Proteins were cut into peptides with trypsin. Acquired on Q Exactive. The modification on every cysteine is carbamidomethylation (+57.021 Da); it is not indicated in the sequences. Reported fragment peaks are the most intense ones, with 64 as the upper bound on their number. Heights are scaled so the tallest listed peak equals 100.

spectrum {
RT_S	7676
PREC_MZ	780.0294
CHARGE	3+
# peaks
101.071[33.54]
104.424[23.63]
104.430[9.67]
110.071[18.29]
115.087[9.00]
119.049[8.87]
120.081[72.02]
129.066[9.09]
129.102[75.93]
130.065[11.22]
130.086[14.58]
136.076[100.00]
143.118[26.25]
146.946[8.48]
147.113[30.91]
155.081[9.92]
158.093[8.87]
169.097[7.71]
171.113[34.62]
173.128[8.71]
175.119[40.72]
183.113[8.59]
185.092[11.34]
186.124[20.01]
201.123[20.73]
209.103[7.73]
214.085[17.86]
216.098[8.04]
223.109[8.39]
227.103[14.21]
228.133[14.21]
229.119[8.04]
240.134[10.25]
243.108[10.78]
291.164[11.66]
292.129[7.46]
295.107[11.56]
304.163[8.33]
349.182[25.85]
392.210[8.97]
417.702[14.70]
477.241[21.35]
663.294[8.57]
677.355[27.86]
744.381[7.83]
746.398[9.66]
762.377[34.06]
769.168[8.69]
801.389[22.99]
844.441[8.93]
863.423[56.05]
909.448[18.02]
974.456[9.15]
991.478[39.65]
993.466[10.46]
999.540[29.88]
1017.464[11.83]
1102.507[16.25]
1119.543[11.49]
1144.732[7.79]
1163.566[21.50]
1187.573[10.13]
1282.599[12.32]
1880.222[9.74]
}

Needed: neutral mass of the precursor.
2337.066 Da, which is the difference m/z − 1.00728 multiplied by 3.

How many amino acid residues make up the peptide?
20 residues.

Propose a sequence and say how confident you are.
1. KQDYAGVFM(ox)YQQGESIQSSR: high

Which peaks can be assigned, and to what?
immonium Q at 101.07 | b2-H2O^2 at 120.08 | internal AG at 129.07 | immonium Y at 136.08 | y1-NH3 at 158.09 | internal SI-CO at 173.13 | y1 at 175.12 | internal SI-H2O at 183.11 | internal SI at 201.12 | internal QS at 216.10 | internal AGV at 228.13 | b2-NH3 at 240.13 | internal YQ at 292.13 | internal GVF at 304.16 | y3 at 349.18 | y4 at 477.24 | y6 at 677.36 | b7 at 762.38 | y8 at 863.42 | b8 at 909.45 | y9-NH3 at 974.46 | y9 at 991.48 | y10-NH3 at 1102.51 | y10 at 1119.54 | y11 at 1282.60

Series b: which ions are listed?
b7 and b8.

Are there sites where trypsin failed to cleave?
1; cleavage was missed after K1.

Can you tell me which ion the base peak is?
Peak m/z 136.076 -> immonium Y: the immonium ion of tyrosine.

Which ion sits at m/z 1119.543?
At m/z 1119.543 the ion is y10, which denotes the last 10 residues (QQGESIQSSR), charge 1+.